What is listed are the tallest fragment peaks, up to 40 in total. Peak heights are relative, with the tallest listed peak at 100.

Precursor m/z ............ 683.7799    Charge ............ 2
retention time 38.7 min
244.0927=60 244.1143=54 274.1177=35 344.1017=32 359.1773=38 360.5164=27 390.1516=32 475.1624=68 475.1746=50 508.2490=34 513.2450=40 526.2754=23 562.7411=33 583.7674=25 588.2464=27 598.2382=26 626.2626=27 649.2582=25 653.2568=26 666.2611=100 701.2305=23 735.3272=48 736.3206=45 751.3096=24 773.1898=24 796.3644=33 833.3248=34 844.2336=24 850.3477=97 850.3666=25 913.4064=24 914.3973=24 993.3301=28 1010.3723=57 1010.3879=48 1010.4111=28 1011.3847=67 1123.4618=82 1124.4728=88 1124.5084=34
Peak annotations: 475.1746 (y(3)), 588.2464 (y(4)), 735.3272 (y(5)), 850.3477 (y(6)), 1010.3879 (y(7)), 1123.4618 (y(8)), 626.2626 (y(9)²⁺), 244.0927 (b(2)), 833.3248 (y(6)-NH3), 1124.4728 (y(8) iso1)
Peptide: DQIC[+57.0215]DFLY[+79.9663]GR 99%
Modifications: carbamidomethylation on C4 and phosphorylation on Y8
Elemental formula: C56H84N15O21PS
Theoretical neutral mass: 1365.5425 Da
Matched intensity: 34%
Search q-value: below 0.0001
Source protein: ATP-dependent DNA helicase Q4 (RECQL4, O94761)
Protein's organism: Homo sapiens
Observed mass: 1365.545 Da

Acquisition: The sample was obtained from Homo sapiens. Cleavage enzyme: trypsin.